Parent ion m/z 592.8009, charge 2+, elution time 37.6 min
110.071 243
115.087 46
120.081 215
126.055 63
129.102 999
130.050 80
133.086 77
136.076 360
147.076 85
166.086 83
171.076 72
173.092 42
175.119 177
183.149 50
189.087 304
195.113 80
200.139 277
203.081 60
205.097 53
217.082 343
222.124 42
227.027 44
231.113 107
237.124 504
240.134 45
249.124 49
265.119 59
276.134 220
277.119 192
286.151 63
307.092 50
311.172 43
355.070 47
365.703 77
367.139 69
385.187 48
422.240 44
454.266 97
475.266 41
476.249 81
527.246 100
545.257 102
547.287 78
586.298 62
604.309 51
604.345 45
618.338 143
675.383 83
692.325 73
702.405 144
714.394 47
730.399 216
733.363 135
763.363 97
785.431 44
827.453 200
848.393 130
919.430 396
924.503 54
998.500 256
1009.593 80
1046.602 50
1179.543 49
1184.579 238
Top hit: SEAKEFAKQF - 0.99
Mods: none
Elemental formula: C54H81N13O17
Monoisotopic mass: 1183.5873 Da
Error: -0.1 ppm
Intensity explained: 22%
Bond coverage: 5 of 9
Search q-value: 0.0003
Protein's organism: Homo sapiens
Precursor neutral mass: 1183.587 Da
Stretches of unproven order: S1-E2, A3-E5, K8-Q9
Ion assignments:
110.071 243 unknown
115.087 46 unknown
120.081 215 imm. F
126.055 63 unknown
129.102 999 unknown
130.050 80 unknown
133.086 77 unknown
136.076 360 unknown
147.076 85 unknown
166.086 83 y1
171.076 72 unknown
173.092 42 unknown
175.119 177 unknown
183.149 50 unknown
189.087 304 a2
195.113 80 unknown
200.139 277 unknown
203.081 60 unknown
205.097 53 unknown
217.082 343 b2
222.124 42 unknown
227.027 44 unknown
231.113 107 unknown
237.124 504 unknown
240.134 45 unknown
249.124 49 unknown
265.119 59 unknown
276.134 220 y2-H2O
277.119 192 y2-NH3
286.151 63 unknown
307.092 50 unknown
311.172 43 unknown
355.070 47 unknown
365.703 77 unknown
367.139 69 unknown
385.187 48 unknown
422.240 44 y3
454.266 97 unknown
475.266 41 y4-H2O
476.249 81 y4-NH3
527.246 100 b5-H2O
545.257 102 b5
547.287 78 unknown
586.298 62 unknown
604.309 51 unknown
604.345 45 unknown
618.338 143 unknown
675.383 83 unknown
692.325 73 b6
702.405 144 unknown
714.394 47 unknown
730.399 216 unknown
733.363 135 unknown
763.363 97 b7
785.431 44 unknown
827.453 200 unknown
848.393 130 unknown
919.430 396 unknown
924.503 54 unknown
998.500 256 unknown
1009.593 80 unknown
1046.602 50 unknown
1179.543 49 unknown
1184.579 238 unknown
Another precursor seems to contribute: HPREPLPPIQ [z=2] - y1 147.076, y4 454.266, b6 730.399, b7 827.453, b8 924.503, y9 1046.602

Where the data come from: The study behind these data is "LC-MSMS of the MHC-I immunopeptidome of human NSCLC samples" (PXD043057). The material is from Homo sapiens. Conditions of this sample: material: lung tumor tissue; clinical group: non-small cell lung carcinoma; extract: MHC class I immunoprecipitation (W6/32), eluted peptides. Note that the peptides were measured with no protease digestion. The mass spectrometer was orbitrap.